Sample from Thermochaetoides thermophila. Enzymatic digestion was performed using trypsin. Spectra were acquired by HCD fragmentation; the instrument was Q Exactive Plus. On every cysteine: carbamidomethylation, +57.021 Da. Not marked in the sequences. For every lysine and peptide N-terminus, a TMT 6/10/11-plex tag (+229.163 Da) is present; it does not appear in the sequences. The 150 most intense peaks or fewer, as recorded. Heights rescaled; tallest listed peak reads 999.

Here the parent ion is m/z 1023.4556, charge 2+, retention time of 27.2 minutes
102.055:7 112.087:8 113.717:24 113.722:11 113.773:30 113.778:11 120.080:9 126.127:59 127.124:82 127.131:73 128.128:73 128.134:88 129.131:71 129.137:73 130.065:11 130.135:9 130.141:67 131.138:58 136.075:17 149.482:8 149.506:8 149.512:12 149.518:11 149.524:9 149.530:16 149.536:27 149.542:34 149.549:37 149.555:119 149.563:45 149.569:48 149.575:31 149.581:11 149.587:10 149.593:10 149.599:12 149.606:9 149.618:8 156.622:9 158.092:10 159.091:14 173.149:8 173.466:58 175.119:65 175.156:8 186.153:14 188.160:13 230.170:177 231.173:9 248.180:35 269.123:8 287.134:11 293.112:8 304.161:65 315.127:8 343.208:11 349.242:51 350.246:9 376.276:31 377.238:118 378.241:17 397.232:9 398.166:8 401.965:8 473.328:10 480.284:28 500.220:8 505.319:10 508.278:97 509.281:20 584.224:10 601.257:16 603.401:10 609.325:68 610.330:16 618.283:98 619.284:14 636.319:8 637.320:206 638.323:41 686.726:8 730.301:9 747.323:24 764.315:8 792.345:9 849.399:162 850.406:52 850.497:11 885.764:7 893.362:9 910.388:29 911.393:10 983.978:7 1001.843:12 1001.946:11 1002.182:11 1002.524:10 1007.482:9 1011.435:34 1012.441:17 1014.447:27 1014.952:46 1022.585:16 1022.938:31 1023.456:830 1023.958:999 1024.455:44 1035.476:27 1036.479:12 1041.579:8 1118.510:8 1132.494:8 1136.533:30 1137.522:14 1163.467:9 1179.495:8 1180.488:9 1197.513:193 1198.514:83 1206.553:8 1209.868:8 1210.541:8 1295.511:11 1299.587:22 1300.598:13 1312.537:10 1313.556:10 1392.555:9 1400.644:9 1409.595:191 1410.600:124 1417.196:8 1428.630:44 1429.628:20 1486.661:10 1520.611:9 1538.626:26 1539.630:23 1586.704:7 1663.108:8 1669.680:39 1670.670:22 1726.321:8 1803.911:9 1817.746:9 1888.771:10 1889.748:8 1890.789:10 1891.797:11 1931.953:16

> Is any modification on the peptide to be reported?
No modification to report.

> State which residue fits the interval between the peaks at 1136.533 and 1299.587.
The gap is 163.054, which matches tyrosine (Y), residue mass 163.063.

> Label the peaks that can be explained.
- 175.119: y1
- 304.161: y2
- 618.283: y5
- 747.323: y6
- 910.388: y7
- 1011.435: y8
- 1197.513: y9
- 1312.537: y10
- 1409.595: y11
- 1538.626: y12
- 1669.680: y13
- 377.238: b1
- 508.278: b2
- 637.320: b3
- 849.399: b5
- 1035.476: b6
- 1136.533: b7
- 1299.587: b8
- 1428.630: b9
- 158.092: y1-NH3
- 287.134: y2-NH3
- 601.257: y5-NH3
- 730.301: y6-NH3
- 893.362: y7-NH3
- 1179.495: y9-H2O
- 1180.488: y9-NH3
- 1295.511: y10-NH3
- 1392.555: y11-NH3
- 1118.510: b7-H2O
- 349.242: a1
- 480.284: a2
- 609.325: a3
- 1007.482: a6
- 1400.644: a9
- 1014.447: precursor-H2O²⁺
- 1014.952: precursor-NH3²⁺
- 1023.456: precursor²⁺
- 293.112: internal YE
- 315.127: internal EGQ
- 102.055: immonium E
- 112.087: immonium R-NH3
- 120.080: immonium F
- 136.075: immonium Y
- 159.091: immonium W
- 230.170: intact tag
- 126.127: tag reporter
- 127.124: tag reporter
- 127.131: tag reporter
- 128.128: tag reporter
- 128.134: tag reporter
- 129.131: tag reporter
- 129.137: tag reporter
- 130.135: tag reporter
- 130.141: tag reporter
- 131.138: tag reporter
- 231.173: intact tag iso1
- 350.246: a1 iso1
- 378.241: b1 iso1
- 509.281: b2 iso1
- 610.330: a3 iso1
- 619.284: y5 iso1
- 638.323: b3 iso1
- 850.406: b5 iso1
- 911.393: y7 iso1
- 1012.441: y8 iso1
- 1023.958: precursor²⁺ iso1
- 1024.455: precursor²⁺ iso2
- 1036.479: b6 iso1
- 1198.514: y9 iso1
- 1300.598: b8 iso1
- 1410.600: y11 iso1
- 1429.628: b9 iso1
- 1539.630: y12 iso1
- 1670.670: y13 iso1

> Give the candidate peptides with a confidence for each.
FMEPDWTYEGQEER
Confidence: 99%

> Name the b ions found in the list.
b1, b2, b3, b5, b6, b7, b8 and b9.

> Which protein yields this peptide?
nicotinate phosphoribosyltransferase (CTHT_0058370, G0SCT6, Chaetomium thermophilum), residues 155 to 168.

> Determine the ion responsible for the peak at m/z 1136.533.
mz=1136.533; ion=b7; description=the first 7 residues (FMEPDWT), charge 1+

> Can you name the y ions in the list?
y1, y2, y5, y6, y7, y8, y9, y10, y11, y12 and y13.